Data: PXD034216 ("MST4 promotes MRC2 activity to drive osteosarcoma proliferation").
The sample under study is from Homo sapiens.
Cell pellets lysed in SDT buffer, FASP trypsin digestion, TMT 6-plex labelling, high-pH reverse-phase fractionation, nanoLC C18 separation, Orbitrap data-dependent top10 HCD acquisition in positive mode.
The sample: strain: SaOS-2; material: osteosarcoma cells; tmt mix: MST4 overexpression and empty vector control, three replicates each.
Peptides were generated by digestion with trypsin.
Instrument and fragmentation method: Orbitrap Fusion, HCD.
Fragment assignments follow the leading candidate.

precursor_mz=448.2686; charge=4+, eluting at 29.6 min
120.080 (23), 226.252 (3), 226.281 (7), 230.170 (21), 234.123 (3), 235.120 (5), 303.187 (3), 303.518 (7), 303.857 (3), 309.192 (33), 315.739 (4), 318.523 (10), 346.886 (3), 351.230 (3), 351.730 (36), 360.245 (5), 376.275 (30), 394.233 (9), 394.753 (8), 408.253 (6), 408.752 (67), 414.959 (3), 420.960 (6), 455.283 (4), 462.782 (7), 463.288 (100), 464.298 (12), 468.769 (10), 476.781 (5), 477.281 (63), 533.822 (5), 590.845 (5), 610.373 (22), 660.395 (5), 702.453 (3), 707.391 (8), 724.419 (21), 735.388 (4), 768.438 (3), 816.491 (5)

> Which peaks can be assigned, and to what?
376.28 y1 +K[TMT6plex], 610.37 y3 +FS, 724.42 y4 +N, 702.45 b2 +[TMT6plex]-K[TMT6plex]D, 351.73 b2++, 816.49 b3 +N, 408.75 b3++, 477.28 b4++ +H, 318.52 b4+++, 533.82 b5++ +L, 590.85 b6++ +N, 394.23 b6+++, 707.39 y4-NH3, 468.77 b4-NH3++, 120.08 F immonium, 230.17 whole tag

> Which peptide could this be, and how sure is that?
[TMT6plex]-K[TMT6plex]DNHLNFSK[TMT6plex], 0.99

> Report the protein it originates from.
Intersectin-2 (ITSN2, Q9NZM3), residues 913 to 921.

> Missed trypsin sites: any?
Missed sites: 1, after K1.

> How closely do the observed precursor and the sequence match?
From the calculated m/z, 448.2687, an error of -0.1 ppm follows.

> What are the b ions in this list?
b2, b3, b4, b5 and b6.